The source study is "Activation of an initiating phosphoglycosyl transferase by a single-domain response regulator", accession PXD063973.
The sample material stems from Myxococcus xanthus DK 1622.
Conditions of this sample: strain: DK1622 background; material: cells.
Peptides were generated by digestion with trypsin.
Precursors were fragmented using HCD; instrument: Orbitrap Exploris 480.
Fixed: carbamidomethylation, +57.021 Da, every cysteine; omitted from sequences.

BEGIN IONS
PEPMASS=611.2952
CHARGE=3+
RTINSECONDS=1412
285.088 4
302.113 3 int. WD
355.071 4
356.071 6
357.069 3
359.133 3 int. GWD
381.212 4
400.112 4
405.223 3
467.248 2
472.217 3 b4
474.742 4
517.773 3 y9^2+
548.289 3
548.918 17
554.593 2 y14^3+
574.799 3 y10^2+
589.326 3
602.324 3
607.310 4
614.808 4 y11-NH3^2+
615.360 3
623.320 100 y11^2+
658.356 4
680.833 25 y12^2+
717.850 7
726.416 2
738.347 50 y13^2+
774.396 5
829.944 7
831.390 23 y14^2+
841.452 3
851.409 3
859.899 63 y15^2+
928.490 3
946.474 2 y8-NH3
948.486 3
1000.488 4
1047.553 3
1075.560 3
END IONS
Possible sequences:
1. LGWDDPNAGRVEFEAR | 0.90
PTMs: none; Theoretical neutral mass: 1830.8649 Da; Cleavages seen: 7 of 15; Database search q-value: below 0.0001; From protein: Iron-sulfur cluster-binding protein, Rieske family (MXAN_6489, Q1CYB2); Protein positions: 163-178; Observed mass: 1830.864 Da